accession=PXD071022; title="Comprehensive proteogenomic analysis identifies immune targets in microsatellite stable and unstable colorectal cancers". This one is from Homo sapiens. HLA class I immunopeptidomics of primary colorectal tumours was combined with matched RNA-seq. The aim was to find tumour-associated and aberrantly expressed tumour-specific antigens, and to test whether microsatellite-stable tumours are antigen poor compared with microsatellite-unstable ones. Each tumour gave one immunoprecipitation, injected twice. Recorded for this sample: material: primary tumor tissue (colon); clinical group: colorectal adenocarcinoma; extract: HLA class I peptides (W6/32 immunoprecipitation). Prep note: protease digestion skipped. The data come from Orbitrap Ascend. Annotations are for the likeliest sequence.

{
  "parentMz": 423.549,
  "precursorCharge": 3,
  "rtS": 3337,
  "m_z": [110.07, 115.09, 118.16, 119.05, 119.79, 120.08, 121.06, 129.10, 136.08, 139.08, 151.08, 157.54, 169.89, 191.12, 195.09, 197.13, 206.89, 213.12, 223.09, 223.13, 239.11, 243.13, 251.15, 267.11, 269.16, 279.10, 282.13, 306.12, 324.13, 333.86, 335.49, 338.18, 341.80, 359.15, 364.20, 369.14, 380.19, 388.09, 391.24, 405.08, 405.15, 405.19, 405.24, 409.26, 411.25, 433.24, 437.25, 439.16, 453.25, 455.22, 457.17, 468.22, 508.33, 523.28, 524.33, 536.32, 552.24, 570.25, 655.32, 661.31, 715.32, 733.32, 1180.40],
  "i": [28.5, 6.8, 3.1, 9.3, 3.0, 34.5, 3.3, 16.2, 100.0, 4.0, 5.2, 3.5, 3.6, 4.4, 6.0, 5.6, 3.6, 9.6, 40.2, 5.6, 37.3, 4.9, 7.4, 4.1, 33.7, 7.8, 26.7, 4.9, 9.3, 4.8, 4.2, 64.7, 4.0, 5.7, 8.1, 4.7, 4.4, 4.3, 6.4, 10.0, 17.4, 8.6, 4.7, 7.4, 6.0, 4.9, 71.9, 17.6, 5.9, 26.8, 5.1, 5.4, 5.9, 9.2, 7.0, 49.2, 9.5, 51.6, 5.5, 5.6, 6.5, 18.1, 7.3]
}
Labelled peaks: 110.07 (Imm-H), 136.08 (Imm-Y), 239.11 (b2), 251.15 (y2-H2O), 267.11 (internal-EH), 269.16 (y2), 279.10 (internal-YD), 306.12 (internal-GEH-H2O), 324.13 (internal-GEH), 338.18 (b3), 380.19 (y3-H2O), 409.26 (a4), 437.25 (b4), 439.16 (internal-DGEH), 455.22 (y4), 508.33 (a5), 536.32 (b5), 552.24 (y5-H2O), 570.25 (y5), 733.32 (y6)
Assignment: THVVVYDGEHL (confidence 99%)
Intensity explained: 61%
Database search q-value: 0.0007
Protein: Thiosulfate sulfurtransferase (TST, Q16762)
Location: 94-104
Species: Homo sapiens
Neutral mass: 1267.625 Da